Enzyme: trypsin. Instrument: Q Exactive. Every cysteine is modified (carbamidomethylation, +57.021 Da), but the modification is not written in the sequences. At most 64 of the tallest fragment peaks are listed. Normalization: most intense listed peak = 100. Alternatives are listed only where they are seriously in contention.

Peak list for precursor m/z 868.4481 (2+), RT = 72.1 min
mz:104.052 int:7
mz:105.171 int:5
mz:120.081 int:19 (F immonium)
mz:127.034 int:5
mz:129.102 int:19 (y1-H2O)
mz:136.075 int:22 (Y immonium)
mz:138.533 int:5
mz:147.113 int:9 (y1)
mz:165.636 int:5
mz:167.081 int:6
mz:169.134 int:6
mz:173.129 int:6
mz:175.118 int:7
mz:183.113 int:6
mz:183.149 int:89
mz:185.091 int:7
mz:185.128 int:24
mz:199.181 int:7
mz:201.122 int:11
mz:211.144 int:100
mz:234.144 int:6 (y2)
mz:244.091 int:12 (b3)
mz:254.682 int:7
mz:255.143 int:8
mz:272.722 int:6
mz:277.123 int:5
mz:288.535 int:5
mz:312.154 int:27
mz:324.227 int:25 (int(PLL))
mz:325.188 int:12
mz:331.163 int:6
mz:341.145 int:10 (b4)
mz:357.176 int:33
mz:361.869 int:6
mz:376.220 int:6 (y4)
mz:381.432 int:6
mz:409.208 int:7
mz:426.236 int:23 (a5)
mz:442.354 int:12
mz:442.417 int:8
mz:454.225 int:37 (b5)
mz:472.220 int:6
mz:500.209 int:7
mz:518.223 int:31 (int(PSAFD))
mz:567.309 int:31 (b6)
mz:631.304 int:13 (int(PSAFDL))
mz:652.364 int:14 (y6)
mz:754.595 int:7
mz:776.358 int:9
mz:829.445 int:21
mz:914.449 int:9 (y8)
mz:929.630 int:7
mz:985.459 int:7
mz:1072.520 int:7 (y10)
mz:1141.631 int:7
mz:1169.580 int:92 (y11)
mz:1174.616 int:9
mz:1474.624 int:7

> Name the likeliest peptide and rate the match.
- AGDPLLPSAFDLYAASK - high, 99%

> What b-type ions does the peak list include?
b3, b4, b5 and b6.

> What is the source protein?
NAD-dependent epimerase/dehydratase domain-containing protein (HMPREF9195_01112, A0AA87TGR2, Treponema medium), residues 140 to 156.

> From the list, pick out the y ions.
y1, y2, y4, y6, y8, y10 and y11.